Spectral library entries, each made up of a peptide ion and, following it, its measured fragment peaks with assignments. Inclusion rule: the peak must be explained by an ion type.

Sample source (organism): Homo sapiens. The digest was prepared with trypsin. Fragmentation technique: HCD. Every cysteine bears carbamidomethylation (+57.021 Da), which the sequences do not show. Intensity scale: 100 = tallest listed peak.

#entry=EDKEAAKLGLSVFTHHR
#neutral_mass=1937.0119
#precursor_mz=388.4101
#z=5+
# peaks
143.118, int 10 internal LG-CO
159.113, int 51 internal SV-CO
171.113, int 8 internal LG
175.119, int 47 y1
187.107, int 13 internal SV
200.139, int 5 internal AK
219.149, int 10 internal VF-CO
221.128, int 11 internal FT-CO
225.122, int 42 y3 2+
239.114, int 5 internal TH
247.144, int 4 internal VF
249.123, int 9 internal FT
275.645, int 37 y4 2+
312.177, int 52 y2
340.174, int 14 y5-H2O 2+
349.179, int 100 y5 2+
355.160, int 8 b3-H2O
386.181, int 5 internal FTH
398.713, int 28 y6 2+
412.291, int 7 internal KLGL
433.224, int 13 y7-H2O 2+
442.229, int 36 y7 2+
449.236, int 56 y3
462.742, int 43 b9-H2O 2+
484.203, int 28 b4-H2O
527.281, int 10 y9 2+
550.283, int 60 y4
555.240, int 12 b5-H2O
583.824, int 8 y10 2+
626.276, int 18 b6-H2O
697.351, int 53 y5
754.371, int 6 b7-H2O
883.453, int 5 y7
ID confidence: almost certain

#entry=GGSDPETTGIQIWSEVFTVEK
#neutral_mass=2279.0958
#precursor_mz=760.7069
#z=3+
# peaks
101.072, int 12 immonium Q
102.056, int 11 immonium E
120.081, int 49 immonium F
129.103, int 19 y1-H2O
130.086, int 10 y1-NH3
147.113, int 21 y1
159.092, int 100 immonium W
171.113, int 20 internal GI
199.108, int 17 internal PE-CO
201.124, int 9 internal TV
203.066, int 9 internal SD
227.103, int 15 internal PE
258.145, int 16 y2-H2O
276.156, int 15 y2
299.100, int 12 b4-H2O
317.110, int 14 b4
328.150, int 9 internal PET
375.225, int 11 y3
476.272, int 26 y4
599.305, int 9 internal PETTGI
623.341, int 33 y5
644.253, int 11 b7
722.408, int 22 y6
745.299, int 8 b8
784.312, int 9 b9-H2O
802.324, int 19 b9
851.450, int 23 y7
915.404, int 18 b10
938.484, int 84 y8
1043.465, int 28 b11
1124.564, int 54 y9
1156.550, int 22 b12
1237.642, int 12 y10
1238.655, int 13 y10 iso1
ID confidence: almost certain

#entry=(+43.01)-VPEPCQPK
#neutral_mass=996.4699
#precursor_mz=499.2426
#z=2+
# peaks
70.066, int 100 immonium P
72.082, int 15 immonium V
84.045, int 3 immonium E-H2O
84.081, int 7 immonium K-NH3
101.071, int 7 immonium Q
102.055, int 3 immonium E
115.087, int 25 a1
129.102, int 10 y1-H2O
130.086, int 3 y1-NH3
143.082, int 6 b1
147.113, int 5 y1
199.108, int 86 internal PE-CO
209.092, int 2 internal PE-H2O
226.155, int 4 y2-H2O
227.102, int 56 internal PE
230.095, int 2 internal PC-CO
240.134, int 1 b2
244.165, int 16 y2
258.090, int 12 internal PC
289.096, int 5 internal CQ
315.157, int 20 y5 2+
354.214, int 7 y3-H2O
355.196, int 9 y3-NH3
372.224, int 6 y3
386.149, int 37 internal PCQ
419.200, int 2 y7-H2O 2+
428.205, int 13 y7 2+
532.255, int 7 y4
629.307, int 92 y5
740.338, int 6 y6-H2O
758.349, int 7 y6
855.402, int 3 y7
ID confidence: almost certain

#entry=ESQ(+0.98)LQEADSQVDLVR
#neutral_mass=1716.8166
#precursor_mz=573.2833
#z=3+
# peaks
175.120, int 25 y1
187.073, int 4 internal AD
199.073, int 12 b2-H2O
203.067, int 4 internal DS
216.099, int 10 internal SQ
217.083, int 7 b2
242.152, int 10 internal LQ
243.136, int 3 internal Q(+0.98)L
258.110, int 10 internal QE
274.189, int 10 y2
328.116, int 22 b3-H2O
346.127, int 11 b3
371.193, int 4 internal Q(+0.98)LQ
387.274, int 40 y3
441.202, int 12 b4-H2O
444.175, int 7 internal QEAD
459.213, int 6 b4
502.302, int 100 y4
569.262, int 8 b5-H2O
587.273, int 4 b5
601.370, int 81 y5
621.313, int 4 y11-H2O 2+
698.304, int 12 b6-H2O
712.406, int 13 y6-NH3
716.313, int 14 b6
729.434, int 22 y6
799.441, int 6 y7-NH3
816.463, int 24 y7
931.487, int 24 y8
1002.528, int 9 y9
ID confidence: almost certain

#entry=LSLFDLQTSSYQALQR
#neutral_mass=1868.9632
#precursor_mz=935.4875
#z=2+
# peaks
120.081, int 27 immonium F
136.076, int 10 immonium Y
173.129, int 13 a2
175.119, int 34 y1
183.113, int 8 b2-H2O
201.124, int 32 b2
233.165, int 10 internal LF-CO
242.150, int 8 internal LQ
261.159, int 7 internal LF
263.103, int 9 internal FD
296.198, int 40 b3-H2O
303.178, int 18 y2
314.208, int 14 b3
348.192, int 8 internal SLF
376.187, int 32 internal LFD
416.262, int 15 y3
433.281, int 8 a4
461.276, int 6 b4
463.219, int 14 internal SLFD
487.300, int 22 y4
558.294, int 19 b5-H2O
576.304, int 24 b5
615.359, int 16 y5
778.422, int 17 y6
817.443, int 10 b7
865.453, int 25 y7
952.486, int 65 y8
1053.533, int 100 y9
1163.575, int 9 y10-H2O
1164.568, int 17 y10-NH3
1181.593, int 81 y10
1294.672, int 38 y11
1409.701, int 40 y12
1556.778, int 13 y13
ID confidence: almost certain